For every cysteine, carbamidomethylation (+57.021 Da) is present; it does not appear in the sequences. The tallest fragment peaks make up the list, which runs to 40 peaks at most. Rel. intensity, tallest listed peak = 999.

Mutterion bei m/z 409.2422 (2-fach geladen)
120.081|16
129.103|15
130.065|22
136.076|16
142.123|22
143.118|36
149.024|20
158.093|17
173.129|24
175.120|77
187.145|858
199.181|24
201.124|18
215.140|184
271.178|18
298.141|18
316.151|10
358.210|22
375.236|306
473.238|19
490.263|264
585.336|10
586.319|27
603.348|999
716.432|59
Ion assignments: y5 = 603.348; a2 = 187.145; y3 = 375.236; y4 = 490.263; b2 = 215.140; y1 = 175.120; y6 = 716.432; y5-NH3 = 586.319; internal SL-CO = 173.129; y3-NH3 = 358.210; y4-NH3 = 473.238; internal SL = 201.124; internal LDS-H2O = 298.141; y2-NH3 = 271.178; y1-NH3 = 158.093; y5-H2O = 585.336; internal LDS = 316.151
Peptide matches:
1. TLLDSLR: 0.99
Mods: none; Elemental formula: C35H64N10O12; Protein match: RRP12-like protein (Rrp12, Q6P5B0); Species: Mus musculus; Order taken from the database: S5-L6

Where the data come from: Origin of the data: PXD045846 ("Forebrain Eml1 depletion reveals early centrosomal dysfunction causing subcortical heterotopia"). The sample was taken from Mus musculus. Recorded for this sample: strain: Neuro2A; material: cells; genotype: BioID-EML1 wild type; treatment: biotin; dose: 0.05 mM; extract: streptavidin pull-down of biotinylated proteins. The digest was prepared with trypsin. The fragmentation method was HCD, and the measurements were made on Q Exactive.